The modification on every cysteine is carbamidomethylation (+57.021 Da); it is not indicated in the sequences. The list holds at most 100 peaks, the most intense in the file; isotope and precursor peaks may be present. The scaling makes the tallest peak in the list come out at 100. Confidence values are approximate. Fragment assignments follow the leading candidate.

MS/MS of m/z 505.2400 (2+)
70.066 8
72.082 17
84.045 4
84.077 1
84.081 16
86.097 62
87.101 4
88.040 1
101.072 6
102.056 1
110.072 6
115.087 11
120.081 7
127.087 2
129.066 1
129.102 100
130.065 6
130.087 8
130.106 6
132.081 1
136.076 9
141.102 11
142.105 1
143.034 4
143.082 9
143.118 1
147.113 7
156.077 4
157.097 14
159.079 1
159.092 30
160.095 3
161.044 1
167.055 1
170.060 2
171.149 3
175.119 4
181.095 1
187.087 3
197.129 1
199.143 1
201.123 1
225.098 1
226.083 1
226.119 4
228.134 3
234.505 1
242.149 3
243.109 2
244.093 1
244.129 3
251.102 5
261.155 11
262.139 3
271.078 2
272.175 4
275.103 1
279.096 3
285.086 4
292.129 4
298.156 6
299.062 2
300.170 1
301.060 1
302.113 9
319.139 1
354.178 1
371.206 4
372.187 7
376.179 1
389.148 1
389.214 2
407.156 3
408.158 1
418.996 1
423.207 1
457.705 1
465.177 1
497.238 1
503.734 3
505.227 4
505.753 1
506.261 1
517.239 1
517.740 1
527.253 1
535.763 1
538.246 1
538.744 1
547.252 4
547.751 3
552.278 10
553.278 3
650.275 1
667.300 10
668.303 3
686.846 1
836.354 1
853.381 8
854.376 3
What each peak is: 147.11 -> y(1), 261.16 -> y(2), 389.21 -> y(3), 552.28 -> y(4), 667.30 -> y(5), 853.38 -> y(6), 157.10 -> b(1), 130.09 -> y(1)-NH3, 244.13 -> y(2)-NH3, 371.21 -> y(3)-H2O, 372.19 -> y(3)-NH3, 650.28 -> y(5)-NH3, 836.35 -> y(6)-NH3, 129.10 -> a(1), 243.11 -> int(QN), 251.10 -> int(DY-CO), 279.10 -> int(DY), 292.13 -> int(YQ), 302.11 -> int(WD), 407.16 -> int(DYQ), 465.18 -> int(WDY), 84.05 -> imm(Q-NH3), 84.08 -> imm(K-NH3), 86.10 -> imm(L/I), 88.04 -> imm(D), 101.07 -> imm(Q), 136.08 -> imm(Y), 159.09 -> imm(W), 87.10 -> imm(L/I)+i, 130.11 -> a(1)+i, 160.10 -> imm(W)+i, 408.16 -> int(DYQ)+i, 553.28 -> y(4)+i, 668.30 -> y(5)+i
Rank 1: (carb)-IWDYQNK
Probability: 0.99
Modifications: carbamylation on the N-terminus
Molecular formula: C46H64N12O14
Calculated monoisotopic mass: 1008.4665 Da
Bonds covered: 6 of 6
Organism: Homo sapiens
Observed mass: 1008.465 Da
Stretches of unproven order: none

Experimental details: The sample was taken from Homo sapiens. Sample details: material: lung tissue; clinical group: lung squamous cell carcinoma tumor; method: label-free LC-MS/MS, Q Exactive, basic reversed-phase fractionation; fraction: bRPLC fraction 01. Enzyme used for proteolysis: trypsin. Fragmentation type: HCD.